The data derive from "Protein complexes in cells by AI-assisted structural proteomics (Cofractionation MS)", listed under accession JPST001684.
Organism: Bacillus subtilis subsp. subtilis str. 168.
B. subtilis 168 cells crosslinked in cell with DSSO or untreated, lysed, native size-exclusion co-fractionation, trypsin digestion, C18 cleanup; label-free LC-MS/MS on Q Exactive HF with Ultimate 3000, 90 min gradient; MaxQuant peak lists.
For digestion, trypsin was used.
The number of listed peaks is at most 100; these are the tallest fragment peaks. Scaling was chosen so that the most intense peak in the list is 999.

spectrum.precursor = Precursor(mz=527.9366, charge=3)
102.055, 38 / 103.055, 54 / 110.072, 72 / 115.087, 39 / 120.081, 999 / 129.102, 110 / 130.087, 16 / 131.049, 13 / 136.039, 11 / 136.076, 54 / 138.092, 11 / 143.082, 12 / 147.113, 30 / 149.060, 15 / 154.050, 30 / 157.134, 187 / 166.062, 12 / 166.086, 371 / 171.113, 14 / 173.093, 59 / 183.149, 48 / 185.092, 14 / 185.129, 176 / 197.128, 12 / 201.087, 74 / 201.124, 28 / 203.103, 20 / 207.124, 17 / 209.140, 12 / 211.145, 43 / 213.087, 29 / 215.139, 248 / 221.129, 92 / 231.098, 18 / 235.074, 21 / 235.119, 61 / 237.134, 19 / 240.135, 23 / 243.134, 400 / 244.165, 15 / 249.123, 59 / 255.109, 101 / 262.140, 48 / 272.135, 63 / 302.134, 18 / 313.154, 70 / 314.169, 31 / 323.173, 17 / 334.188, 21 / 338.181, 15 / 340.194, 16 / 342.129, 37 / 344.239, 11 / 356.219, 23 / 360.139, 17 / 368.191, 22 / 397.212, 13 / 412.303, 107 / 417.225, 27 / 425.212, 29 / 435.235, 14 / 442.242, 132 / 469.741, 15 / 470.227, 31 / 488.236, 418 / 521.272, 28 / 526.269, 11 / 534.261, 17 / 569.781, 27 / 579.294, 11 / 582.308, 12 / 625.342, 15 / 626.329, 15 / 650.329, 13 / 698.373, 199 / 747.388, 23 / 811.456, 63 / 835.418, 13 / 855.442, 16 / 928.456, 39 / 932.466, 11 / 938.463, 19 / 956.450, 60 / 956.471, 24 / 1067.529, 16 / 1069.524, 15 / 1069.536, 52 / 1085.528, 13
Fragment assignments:
102.055	imm(E)
110.072	imm(H)
120.081	imm(F)
136.076	imm(Y)
157.134	a(2)
166.086	y(1)
185.129	b(2)
302.134	AET internal
313.154	y(2)
314.169	b(3)
334.188	PHV internal
338.181	HVT internal
342.129	ETE-18 internal
360.139	ETE internal
397.212	b(4)-18
435.235	PHVT internal
488.236	ETEK internal
526.269	b(9)-18^2+
626.329	b(11)-18^2+
650.329	y(5)
747.388	y(6)
835.418	b(7)
932.466	b(8)
1069.536	b(9)
Shortlist:
* IAETEKYPHVTFF - near certain
Chemical formula: C76H108N16O21; Calculated monoisotopic mass: 1580.7875 Da; Bond coverage: 7 of 12; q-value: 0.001; Precursor neutral mass: 1580.788 Da; Order taken from the database: I1-A2, T4-Y7, V10-T11